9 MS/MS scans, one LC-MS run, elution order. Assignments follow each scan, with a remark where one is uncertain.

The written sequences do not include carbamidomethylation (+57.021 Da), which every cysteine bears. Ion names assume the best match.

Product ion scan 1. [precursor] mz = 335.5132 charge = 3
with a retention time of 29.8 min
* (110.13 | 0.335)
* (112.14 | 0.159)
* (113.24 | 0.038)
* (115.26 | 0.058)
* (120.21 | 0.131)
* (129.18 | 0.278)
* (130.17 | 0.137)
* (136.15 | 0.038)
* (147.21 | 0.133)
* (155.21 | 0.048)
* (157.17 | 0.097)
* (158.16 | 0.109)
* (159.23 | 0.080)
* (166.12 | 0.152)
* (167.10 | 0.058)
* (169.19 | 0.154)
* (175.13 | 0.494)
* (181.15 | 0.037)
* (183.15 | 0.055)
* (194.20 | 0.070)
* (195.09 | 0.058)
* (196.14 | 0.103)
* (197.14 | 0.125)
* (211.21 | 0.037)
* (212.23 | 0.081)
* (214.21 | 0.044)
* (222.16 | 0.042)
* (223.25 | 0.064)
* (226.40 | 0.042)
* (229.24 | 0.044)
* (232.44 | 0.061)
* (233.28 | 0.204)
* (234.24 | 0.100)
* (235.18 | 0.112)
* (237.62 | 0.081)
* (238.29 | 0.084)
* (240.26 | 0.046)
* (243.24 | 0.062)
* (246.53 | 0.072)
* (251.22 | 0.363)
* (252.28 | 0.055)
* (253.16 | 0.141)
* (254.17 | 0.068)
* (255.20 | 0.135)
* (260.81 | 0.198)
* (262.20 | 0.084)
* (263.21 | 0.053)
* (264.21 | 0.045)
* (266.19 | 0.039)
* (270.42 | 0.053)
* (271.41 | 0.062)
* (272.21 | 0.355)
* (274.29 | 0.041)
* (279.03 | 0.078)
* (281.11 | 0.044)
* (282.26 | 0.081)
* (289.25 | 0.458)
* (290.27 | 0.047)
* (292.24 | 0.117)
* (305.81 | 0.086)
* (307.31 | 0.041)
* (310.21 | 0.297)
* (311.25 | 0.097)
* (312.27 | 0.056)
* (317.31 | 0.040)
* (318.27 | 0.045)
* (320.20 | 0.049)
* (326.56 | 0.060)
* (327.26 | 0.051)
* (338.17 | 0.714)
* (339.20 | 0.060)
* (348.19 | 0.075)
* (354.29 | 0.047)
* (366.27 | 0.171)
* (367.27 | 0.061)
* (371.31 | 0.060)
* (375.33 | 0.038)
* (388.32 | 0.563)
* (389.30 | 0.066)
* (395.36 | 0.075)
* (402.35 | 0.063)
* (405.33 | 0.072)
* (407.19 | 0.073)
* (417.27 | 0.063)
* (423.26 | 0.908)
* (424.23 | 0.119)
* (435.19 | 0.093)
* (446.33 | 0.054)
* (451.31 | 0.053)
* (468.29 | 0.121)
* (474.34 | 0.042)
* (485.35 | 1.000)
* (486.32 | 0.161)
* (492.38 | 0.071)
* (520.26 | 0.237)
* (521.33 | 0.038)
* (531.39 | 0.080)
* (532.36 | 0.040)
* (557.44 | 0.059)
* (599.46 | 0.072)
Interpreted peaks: y1 +R at 175.13, y2 +N at 289.25, y3 +V at 388.32, y4 +P at 485.35, b2 +IH at 251.22, b3 +D at 366.27, b4 +G at 423.26, b4(2+) at 212.23, b5 +P at 520.26, b5(2+) at 260.81, y1-H2O at 157.17, y1-NH3 at 158.16, y2-NH3 at 272.21, a2 at 223.25, a3 at 338.17, imm(H) at 110.13, b3 iso1 at 367.27, y3 iso1 at 389.30, b4 iso1 at 424.23, y4 iso1 at 486.32, b5 iso1 at 521.33
Possible peptides:
1) IHDGPPVNR [highly likely, 95%]
Mods: none
Molecular formula: C43H69N15O13
Calculated monoisotopic mass: 1003.5199 Da
Bond coverage: 7 of 8
Measured neutral mass: 1003.518 Da

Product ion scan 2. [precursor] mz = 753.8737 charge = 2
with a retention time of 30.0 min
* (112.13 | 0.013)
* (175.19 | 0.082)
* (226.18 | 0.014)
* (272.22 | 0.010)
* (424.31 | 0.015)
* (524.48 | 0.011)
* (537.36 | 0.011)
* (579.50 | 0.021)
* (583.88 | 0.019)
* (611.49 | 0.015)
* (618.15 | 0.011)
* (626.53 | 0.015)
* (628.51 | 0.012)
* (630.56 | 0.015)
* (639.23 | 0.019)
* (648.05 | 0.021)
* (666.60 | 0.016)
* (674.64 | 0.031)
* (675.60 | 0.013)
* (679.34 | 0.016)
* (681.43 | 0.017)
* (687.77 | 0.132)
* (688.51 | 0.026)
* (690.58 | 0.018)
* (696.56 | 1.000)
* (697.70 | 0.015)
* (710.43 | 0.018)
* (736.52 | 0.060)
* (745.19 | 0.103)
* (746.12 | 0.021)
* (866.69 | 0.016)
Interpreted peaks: y1 +R at 175.19, y11(2+) at 648.05, y12(2+) +P at 696.56, y12-H2O(2+) or y12-NH3(2+) at 687.77, p-H2O(2+) at 745.19
Possible peptides:
1) DPQGNETHSPIRR [highly likely, 95%]
Mods: none
Molecular formula: C61H99N23O22
Calculated monoisotopic mass: 1505.7335 Da
Bond coverage: 3 of 12
Measured neutral mass: 1505.733 Da

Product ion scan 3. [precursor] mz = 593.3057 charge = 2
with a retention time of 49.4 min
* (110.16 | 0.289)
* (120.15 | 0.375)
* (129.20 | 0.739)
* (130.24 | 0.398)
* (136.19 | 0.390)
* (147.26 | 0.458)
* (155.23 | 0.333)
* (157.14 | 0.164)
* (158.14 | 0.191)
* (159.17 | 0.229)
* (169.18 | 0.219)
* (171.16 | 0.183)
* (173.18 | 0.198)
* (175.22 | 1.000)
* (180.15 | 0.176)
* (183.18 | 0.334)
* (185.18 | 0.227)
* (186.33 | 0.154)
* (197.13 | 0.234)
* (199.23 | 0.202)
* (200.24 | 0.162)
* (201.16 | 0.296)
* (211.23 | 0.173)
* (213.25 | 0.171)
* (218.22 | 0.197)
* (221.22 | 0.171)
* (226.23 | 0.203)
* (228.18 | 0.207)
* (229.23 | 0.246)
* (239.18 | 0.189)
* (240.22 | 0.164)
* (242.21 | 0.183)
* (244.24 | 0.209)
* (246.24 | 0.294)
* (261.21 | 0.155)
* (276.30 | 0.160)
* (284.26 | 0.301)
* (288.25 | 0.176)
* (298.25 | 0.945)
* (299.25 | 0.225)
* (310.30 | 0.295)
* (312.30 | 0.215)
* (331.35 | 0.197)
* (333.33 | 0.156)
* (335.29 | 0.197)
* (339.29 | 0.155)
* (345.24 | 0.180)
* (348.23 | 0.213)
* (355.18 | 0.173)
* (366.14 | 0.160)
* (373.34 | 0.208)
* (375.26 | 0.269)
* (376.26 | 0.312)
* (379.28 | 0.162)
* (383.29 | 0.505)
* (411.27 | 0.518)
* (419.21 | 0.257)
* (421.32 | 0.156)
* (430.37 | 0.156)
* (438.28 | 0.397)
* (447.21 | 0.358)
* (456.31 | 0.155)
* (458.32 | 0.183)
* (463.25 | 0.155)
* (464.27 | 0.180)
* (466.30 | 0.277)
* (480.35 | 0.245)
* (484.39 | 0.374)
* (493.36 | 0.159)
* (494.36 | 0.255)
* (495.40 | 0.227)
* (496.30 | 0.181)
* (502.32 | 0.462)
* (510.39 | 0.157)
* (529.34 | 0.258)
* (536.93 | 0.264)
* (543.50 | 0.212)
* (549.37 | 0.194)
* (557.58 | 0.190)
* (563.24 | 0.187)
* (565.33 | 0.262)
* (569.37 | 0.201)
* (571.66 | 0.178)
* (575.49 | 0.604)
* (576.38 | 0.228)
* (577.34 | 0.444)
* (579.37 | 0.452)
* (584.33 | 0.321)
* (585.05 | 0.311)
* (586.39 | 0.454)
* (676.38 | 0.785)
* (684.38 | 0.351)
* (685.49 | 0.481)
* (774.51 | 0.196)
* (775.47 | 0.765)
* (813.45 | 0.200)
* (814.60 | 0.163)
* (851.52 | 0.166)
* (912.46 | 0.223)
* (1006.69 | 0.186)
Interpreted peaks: none made
Possible peptides: not identified
Measured neutral mass: 1184.597 Da

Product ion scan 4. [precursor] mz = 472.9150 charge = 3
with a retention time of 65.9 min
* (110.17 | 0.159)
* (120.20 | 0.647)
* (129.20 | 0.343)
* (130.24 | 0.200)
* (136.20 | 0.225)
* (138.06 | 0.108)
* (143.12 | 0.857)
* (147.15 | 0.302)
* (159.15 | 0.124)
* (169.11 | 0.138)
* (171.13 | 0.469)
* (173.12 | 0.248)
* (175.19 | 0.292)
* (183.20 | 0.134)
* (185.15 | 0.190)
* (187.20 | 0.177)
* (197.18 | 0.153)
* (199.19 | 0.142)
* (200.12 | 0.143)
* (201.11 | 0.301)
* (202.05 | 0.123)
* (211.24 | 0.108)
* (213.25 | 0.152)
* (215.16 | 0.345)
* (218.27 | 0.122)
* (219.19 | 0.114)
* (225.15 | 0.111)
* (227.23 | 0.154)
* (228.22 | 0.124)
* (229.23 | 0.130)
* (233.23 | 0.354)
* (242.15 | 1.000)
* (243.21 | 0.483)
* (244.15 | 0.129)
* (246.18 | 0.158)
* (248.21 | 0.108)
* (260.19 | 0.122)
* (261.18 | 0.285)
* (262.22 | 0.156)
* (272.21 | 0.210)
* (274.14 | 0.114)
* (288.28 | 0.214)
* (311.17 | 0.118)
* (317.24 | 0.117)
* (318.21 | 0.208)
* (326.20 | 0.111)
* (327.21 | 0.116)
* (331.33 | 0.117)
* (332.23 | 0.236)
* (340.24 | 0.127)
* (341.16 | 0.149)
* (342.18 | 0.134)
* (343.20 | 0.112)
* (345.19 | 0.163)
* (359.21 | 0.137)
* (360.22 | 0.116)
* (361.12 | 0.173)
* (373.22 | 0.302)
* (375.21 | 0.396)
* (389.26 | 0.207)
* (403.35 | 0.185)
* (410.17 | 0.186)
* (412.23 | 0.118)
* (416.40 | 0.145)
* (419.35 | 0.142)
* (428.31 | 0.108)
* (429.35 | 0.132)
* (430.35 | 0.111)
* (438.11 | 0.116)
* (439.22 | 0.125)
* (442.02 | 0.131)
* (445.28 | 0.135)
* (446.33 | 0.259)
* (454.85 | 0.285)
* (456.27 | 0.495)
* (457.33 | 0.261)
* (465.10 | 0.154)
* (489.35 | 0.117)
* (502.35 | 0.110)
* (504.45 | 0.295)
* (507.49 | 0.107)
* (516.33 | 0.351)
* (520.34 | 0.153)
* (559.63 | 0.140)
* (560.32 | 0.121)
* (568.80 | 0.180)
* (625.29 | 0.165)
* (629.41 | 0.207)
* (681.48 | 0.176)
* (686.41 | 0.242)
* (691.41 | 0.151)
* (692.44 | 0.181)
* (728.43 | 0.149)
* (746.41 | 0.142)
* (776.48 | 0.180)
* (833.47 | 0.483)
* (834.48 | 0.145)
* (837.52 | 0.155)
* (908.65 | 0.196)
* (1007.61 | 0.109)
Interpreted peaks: none made
Possible peptides: no peptide assigned
Measured neutral mass: 1415.723 Da

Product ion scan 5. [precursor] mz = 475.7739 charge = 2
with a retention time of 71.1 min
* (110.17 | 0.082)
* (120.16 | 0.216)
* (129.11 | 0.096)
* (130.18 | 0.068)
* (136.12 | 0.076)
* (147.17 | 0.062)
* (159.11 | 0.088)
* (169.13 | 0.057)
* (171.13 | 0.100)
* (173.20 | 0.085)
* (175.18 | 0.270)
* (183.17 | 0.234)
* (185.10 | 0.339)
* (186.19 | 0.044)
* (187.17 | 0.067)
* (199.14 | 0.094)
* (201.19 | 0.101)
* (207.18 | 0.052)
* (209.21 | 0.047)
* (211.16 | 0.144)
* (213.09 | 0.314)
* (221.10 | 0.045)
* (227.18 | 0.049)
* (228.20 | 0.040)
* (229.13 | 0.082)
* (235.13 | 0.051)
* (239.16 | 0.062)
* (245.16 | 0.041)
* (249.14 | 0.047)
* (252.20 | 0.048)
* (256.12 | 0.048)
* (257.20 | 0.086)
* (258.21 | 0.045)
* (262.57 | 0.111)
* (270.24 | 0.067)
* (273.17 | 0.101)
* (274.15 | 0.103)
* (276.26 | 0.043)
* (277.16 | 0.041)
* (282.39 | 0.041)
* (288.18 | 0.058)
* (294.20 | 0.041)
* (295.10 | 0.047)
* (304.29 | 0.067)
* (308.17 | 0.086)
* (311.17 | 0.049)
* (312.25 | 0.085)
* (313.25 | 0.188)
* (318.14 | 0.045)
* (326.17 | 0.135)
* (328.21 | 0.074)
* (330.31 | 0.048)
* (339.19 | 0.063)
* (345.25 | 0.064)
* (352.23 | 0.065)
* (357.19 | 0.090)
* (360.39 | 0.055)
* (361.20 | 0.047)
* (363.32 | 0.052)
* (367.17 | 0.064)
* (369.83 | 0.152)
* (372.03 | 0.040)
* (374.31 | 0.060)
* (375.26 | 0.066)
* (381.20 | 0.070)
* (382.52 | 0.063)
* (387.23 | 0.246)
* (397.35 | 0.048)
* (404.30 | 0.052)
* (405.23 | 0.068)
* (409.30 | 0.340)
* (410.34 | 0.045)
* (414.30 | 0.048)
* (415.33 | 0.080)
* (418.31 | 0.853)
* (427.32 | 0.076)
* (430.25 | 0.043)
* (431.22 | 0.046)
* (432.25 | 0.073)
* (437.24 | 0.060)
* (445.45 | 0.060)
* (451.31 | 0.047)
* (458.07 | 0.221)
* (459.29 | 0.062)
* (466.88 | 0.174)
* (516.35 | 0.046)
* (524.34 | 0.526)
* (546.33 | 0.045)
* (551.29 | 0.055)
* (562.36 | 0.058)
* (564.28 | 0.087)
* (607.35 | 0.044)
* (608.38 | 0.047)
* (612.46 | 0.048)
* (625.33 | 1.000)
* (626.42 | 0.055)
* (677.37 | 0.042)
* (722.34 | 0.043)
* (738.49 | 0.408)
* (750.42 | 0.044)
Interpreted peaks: y1 +R at 175.18, y2 +V at 274.15, y3 +L at 387.23, y4 +E at 516.35, y6 +PH at 750.42, b2 +IS at 201.19, b5 +PHE at 564.28, b6 +L at 677.37, y2-NH3 at 257.20, b2-H2O at 183.17, b5-H2O at 546.33, a2 at 173.20, a3 at 270.24, p-H2O(2+) at 466.88, imm(H) at 110.17
Possible peptides:
1) ISPHELVR [less likely, 35%]
Measured neutral mass: 949.533 Da

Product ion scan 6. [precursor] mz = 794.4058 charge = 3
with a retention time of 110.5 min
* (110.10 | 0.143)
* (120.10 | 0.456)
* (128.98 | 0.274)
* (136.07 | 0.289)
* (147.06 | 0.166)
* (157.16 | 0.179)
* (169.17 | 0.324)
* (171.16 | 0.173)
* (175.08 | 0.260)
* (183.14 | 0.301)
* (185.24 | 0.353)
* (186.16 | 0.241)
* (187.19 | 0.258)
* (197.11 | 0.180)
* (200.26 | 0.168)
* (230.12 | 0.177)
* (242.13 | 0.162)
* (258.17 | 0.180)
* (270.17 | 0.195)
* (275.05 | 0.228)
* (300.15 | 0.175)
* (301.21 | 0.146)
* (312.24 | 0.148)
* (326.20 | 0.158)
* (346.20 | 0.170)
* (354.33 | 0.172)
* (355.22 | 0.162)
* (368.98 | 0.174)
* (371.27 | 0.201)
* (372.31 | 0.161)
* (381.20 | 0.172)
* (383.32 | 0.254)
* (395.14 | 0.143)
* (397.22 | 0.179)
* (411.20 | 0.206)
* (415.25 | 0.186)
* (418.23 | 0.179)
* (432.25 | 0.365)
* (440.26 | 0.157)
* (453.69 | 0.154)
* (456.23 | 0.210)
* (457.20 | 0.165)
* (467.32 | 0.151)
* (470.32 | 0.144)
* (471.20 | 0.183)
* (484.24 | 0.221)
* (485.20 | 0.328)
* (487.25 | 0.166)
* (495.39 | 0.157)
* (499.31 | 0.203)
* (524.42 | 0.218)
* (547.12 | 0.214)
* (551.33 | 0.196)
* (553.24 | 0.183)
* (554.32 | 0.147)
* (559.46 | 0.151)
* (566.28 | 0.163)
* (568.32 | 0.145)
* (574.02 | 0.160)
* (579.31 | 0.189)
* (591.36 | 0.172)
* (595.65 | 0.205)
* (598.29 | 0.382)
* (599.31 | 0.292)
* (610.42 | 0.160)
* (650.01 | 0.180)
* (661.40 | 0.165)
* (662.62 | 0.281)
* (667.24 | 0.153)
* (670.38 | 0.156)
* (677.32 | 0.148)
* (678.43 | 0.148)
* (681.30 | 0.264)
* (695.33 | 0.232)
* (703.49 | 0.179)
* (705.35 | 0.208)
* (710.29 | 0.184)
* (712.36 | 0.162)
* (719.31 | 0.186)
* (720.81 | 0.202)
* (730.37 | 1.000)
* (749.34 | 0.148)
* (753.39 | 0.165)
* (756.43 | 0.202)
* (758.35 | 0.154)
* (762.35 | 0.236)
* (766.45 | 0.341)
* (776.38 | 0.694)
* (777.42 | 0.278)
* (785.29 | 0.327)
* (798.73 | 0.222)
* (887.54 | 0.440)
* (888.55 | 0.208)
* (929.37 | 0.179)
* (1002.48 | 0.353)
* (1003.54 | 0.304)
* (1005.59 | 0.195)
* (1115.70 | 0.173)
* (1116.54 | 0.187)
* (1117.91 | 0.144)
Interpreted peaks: y1 +R at 175.08, y4 +PRY at 591.36, y12(2+) at 662.62, y19(2+) at 1005.59, b3 +SAV at 258.17, b5 +NL at 485.20, b16(2+) at 730.37, a3 at 230.12, imm(Y) at 136.07
Possible peptides:
1) SAVNLNSTLTGTGSGVTETPRYR [about even, 40%]
Measured neutral mass: 2380.196 Da

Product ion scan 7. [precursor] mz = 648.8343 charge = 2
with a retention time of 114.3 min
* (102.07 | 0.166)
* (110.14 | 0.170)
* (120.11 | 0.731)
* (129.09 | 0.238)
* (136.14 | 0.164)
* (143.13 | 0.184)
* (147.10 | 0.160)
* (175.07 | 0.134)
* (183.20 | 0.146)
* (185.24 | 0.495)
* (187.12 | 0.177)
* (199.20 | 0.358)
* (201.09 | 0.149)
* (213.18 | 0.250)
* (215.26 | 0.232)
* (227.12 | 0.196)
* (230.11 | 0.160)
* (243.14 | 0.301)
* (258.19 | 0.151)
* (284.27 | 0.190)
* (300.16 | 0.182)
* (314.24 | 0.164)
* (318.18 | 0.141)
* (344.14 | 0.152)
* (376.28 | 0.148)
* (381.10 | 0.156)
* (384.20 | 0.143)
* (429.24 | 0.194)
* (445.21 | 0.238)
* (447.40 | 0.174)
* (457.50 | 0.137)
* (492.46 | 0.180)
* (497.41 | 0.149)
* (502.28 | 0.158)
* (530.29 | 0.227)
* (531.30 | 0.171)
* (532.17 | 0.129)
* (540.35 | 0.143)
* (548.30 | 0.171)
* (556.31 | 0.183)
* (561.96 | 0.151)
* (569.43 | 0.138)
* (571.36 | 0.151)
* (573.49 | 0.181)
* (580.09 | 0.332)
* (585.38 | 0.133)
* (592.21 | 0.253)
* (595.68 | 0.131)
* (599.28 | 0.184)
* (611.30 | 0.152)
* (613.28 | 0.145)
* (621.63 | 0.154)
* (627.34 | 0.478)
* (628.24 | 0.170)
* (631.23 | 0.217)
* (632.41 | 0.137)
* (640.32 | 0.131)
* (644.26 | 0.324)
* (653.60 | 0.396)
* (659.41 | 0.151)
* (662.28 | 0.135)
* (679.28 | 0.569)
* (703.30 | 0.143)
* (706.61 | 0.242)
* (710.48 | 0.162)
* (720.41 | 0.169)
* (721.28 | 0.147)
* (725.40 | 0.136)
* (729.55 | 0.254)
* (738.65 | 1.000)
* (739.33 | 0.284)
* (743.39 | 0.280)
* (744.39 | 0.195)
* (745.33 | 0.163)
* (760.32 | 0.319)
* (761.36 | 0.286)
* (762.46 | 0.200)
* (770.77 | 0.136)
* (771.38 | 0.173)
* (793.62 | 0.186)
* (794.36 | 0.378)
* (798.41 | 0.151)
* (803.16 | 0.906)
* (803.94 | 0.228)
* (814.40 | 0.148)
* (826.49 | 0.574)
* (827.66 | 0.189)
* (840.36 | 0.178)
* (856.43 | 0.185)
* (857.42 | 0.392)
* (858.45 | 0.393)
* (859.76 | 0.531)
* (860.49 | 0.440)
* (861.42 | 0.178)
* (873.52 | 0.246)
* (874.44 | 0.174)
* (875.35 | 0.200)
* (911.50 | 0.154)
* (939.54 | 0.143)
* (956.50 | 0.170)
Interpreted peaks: none made
Possible peptides: no reliable match
Measured neutral mass: 1295.654 Da

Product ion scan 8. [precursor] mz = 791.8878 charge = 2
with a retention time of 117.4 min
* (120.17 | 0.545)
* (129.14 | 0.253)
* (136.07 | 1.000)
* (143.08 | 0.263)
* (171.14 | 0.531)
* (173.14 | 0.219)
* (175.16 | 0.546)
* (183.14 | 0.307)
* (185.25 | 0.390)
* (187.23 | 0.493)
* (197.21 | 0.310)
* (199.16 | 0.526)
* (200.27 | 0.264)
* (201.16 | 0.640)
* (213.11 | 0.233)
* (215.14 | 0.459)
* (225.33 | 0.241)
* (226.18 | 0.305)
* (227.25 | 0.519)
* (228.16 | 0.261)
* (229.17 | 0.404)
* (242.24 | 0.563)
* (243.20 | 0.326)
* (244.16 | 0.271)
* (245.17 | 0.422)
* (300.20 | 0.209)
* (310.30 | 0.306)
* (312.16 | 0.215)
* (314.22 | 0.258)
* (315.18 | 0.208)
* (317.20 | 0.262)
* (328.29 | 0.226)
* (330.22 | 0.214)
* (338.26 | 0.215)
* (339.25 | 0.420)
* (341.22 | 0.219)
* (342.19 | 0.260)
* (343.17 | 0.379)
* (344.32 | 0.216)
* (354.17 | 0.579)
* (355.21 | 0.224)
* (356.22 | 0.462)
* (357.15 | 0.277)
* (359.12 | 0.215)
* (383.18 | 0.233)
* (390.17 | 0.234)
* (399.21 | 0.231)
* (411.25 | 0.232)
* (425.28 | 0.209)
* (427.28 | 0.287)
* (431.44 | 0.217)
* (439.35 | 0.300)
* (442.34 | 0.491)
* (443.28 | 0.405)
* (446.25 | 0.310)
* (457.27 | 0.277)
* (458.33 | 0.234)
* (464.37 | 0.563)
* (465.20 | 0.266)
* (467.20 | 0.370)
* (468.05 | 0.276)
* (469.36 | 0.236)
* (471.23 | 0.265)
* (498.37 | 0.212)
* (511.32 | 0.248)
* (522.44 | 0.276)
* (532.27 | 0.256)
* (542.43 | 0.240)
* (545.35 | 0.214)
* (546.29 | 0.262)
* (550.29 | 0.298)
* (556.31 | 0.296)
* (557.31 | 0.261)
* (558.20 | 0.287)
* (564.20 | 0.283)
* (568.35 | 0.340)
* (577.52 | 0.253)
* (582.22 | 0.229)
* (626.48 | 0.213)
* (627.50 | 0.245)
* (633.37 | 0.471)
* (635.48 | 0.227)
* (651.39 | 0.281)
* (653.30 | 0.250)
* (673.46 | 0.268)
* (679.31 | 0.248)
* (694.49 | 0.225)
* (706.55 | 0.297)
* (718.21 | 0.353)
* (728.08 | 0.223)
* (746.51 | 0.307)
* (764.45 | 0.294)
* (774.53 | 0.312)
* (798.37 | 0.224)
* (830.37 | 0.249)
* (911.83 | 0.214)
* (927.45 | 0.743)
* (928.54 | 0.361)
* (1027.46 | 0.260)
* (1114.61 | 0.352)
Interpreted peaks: none made
Possible peptides: not identified
Measured neutral mass: 1581.761 Da

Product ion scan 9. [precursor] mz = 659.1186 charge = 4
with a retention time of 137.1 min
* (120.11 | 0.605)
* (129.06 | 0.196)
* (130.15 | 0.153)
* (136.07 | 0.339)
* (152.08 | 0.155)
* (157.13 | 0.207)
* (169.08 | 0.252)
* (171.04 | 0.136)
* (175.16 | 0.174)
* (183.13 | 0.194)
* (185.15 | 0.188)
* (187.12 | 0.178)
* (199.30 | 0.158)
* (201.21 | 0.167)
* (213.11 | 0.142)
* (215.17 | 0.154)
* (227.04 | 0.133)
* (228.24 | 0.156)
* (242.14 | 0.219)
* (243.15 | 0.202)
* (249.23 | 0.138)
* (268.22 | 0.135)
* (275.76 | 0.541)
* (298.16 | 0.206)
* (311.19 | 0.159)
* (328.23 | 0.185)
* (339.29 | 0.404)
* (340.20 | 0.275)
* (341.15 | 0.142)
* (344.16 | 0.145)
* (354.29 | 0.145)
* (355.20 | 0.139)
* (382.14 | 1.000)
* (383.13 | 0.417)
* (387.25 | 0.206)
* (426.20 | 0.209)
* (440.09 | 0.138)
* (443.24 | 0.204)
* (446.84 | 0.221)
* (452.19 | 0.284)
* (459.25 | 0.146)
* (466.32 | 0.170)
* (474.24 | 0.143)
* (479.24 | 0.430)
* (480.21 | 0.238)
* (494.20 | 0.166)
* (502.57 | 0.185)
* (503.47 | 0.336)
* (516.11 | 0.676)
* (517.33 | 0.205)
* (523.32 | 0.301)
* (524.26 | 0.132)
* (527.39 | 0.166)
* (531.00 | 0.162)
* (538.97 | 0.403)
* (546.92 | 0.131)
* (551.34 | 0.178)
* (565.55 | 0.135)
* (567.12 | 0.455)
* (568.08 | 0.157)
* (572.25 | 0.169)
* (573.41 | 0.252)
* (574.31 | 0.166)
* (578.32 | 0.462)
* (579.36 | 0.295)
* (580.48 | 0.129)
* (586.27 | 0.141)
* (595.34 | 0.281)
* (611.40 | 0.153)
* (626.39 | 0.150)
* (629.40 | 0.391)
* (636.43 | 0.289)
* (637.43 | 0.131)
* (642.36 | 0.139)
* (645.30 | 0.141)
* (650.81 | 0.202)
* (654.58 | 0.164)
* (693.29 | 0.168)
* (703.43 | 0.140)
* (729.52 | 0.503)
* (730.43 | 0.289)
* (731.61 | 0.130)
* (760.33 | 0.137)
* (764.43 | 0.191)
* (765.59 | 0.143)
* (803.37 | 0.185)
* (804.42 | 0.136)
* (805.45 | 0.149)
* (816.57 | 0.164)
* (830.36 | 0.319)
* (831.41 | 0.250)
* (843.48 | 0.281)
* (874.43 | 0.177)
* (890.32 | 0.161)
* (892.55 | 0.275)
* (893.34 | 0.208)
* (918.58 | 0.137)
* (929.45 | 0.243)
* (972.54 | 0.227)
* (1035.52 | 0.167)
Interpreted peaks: none made
Possible peptides: unknown
Measured neutral mass: 2632.445 Da

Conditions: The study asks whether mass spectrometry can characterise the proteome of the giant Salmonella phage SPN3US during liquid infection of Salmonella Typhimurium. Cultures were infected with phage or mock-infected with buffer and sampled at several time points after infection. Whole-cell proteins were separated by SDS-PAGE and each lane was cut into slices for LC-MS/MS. Recorded for this sample: organism: Salmonella enterica serovar Typhimurium; material: cells; medium: M9CA medium with glucose. Digestion: trypsin. The mass spectrometer used for acquisition was Orbitrap Fusion Lumos. MS2 resolution: low (0.5 m/z tolerance).